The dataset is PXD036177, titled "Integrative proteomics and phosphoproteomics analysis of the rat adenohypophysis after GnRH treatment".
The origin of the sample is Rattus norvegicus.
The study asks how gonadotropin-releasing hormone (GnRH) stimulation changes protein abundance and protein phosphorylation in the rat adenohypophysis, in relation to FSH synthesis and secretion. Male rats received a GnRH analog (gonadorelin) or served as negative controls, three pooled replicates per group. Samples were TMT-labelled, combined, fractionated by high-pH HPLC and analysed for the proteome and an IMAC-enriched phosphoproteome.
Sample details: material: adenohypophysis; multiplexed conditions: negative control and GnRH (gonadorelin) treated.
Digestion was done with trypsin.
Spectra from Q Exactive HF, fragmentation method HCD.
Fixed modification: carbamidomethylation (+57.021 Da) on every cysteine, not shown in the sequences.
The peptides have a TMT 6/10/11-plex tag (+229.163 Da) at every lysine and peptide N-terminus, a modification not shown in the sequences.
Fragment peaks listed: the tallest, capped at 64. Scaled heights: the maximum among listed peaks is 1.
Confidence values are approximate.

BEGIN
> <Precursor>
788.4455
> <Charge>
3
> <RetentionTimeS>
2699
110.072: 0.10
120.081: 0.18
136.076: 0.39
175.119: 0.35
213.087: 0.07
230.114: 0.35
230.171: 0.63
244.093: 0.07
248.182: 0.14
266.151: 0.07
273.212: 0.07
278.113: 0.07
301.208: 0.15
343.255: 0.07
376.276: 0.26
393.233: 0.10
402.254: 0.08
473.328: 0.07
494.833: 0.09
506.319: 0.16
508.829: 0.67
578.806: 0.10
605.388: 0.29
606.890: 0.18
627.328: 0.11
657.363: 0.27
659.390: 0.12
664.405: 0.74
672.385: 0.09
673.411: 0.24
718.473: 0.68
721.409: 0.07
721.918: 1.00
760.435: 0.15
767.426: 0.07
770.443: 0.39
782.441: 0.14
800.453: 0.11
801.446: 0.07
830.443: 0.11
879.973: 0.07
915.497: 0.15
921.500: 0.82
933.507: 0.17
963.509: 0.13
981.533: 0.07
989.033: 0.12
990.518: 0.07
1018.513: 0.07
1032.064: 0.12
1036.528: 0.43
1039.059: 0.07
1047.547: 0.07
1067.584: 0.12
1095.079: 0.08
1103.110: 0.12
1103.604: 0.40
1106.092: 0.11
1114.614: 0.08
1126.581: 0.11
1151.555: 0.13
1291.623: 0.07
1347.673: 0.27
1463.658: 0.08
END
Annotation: b10^2 = 721.918; y8 = 921.500; b9^2 = 664.405; b6^2 = 508.829; tag ion = 230.171; y9 = 1036.528; y1 = 175.119; y12 = 1347.673; immonium F = 120.081; b8^2 = 606.890; b1 = 301.208; b14^2 = 915.497; p-H2O^3 = 782.441; y10 = 1151.555; b15^2 = 989.033; b5 = 659.390; y17^2 = 1032.064; b12^2 = 830.443; b2 = 402.254; a1 = 273.212; b13^2 = 879.973; y16^2 = 981.533
Interpretation: ATSGLKPVDN(deam)GCVAFVLR - 99%
Molecular formula: C99[13C]8H177N25[15N]2O30S
Theoretical neutral mass: 2362.3084 Da
Backbone bonds with an ion: 12 of 17
Protein: Endoplasmic reticulum transmembrane helix translocase (Atp13a1, A6KAB6)
Protein's organism: Rattus norvegicus
Measured neutral mass: 2362.315 Da
Residues the ladder does not order: S3-L5, P7-V8, G11-C12, V16-L17